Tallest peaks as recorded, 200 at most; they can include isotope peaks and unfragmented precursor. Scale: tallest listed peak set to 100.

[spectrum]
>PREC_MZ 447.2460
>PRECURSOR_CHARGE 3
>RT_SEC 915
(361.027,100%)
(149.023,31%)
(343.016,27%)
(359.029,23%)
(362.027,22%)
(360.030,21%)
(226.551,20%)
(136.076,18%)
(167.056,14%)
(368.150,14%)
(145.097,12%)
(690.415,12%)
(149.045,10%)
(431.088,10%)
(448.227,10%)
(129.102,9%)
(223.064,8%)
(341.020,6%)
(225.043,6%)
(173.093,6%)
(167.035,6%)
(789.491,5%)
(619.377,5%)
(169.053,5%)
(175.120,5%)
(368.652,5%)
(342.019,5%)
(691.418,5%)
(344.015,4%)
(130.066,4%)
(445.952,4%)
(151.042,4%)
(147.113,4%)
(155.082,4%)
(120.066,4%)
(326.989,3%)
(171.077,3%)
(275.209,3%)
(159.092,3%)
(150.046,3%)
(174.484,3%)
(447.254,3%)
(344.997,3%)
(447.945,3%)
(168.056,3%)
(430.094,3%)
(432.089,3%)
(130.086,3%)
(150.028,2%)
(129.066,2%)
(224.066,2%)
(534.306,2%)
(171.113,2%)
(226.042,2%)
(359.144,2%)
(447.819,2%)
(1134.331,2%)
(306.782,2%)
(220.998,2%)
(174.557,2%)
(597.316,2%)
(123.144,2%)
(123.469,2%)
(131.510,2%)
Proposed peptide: ATAGSYVASGTVKK
ID confidence: 0.90
PTMs: none; Elemental formula: C58H98N16O20; Explained intensity: 17%; Backbone bonds with an ion: 6 of 13; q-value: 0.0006; Precursor neutral mass: 1338.716 Da
Fragment annotation: 136.08 imm(Y) | 145.10 a2 | 690.42 y7 | 129.10 y1-H2O | 173.09 b2 | 789.49 y8 | 619.38 y6 | 691.42 y7 13C | 147.11 y1 | 155.08 b2-H2O | 275.21 y2 | 130.09 y1-NH3 | 597.32 b13^2

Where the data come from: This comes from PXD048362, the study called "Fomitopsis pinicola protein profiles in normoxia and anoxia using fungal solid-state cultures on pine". The biological source of the sample is Fomitopsis pinicola. The peptides come from proteins digested with trypsin. Recorded on Orbitrap Exploris 480.